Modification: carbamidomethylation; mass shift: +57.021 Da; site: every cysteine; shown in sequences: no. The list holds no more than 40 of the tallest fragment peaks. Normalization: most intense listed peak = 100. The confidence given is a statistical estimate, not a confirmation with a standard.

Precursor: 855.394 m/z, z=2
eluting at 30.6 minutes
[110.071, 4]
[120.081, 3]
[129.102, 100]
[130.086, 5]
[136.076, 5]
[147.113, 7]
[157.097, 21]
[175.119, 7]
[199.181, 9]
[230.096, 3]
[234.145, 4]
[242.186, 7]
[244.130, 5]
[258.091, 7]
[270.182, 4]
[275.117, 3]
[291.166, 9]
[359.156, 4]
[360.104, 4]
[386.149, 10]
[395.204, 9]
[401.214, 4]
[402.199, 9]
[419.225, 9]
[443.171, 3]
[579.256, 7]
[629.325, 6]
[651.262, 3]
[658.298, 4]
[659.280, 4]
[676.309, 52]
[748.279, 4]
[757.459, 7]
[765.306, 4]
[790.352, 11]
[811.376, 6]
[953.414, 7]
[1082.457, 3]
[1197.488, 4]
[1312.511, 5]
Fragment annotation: y1 +K at 147.11, y2 +S at 234.15, y3 +G at 291.17, y4 +Q at 419.23, y5 +C at 579.26, y6 +P at 676.31, y7 +N at 790.35, y8 +Y at 953.41, y9 +E at 1082.46, y10 +D at 1197.49, y11 +D at 1312.51, b1 +[Carbamyl]-L at 157.10, b2 +I at 270.18, y1-NH3 at 130.09, y4-H2O at 401.21, y4-NH3 at 402.20, y6-H2O at 658.30, y6-NH3 at 659.28, a1 at 129.10, a2 at 242.19, internal PC-CO at 230.10, internal KD at 244.13, internal PC at 258.09, internal KDD at 359.16, internal DDE at 360.10, internal PCQ at 386.15, internal PCQG at 443.17, immonium Y at 136.08
Possible identities:
1) [Carbamyl]-LIKDDEYNPCQGSK (99%)
PTMs: carbamylation on the N-terminus
Chemical formula: C71H112N20O27S
Theoretical neutral mass: 1708.7727 Da
Share of listed intensity explained: 83%
From protein: Tyrosine-protein kinase Fgr (FGR, P09769)

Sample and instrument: Sample organism: Homo sapiens. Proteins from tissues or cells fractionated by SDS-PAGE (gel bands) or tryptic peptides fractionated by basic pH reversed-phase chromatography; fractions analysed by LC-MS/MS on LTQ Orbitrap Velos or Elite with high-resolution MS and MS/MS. Recorded for this sample: clinical group: histologically normal; time: adult; material: monocytes; extract: basic reversed-phase peptide fractionation; method: basic reversed-phase fractionation, LTQ Orbitrap Velos; fraction: 21. Cleaved with trypsin. Ions fragmented via HCD.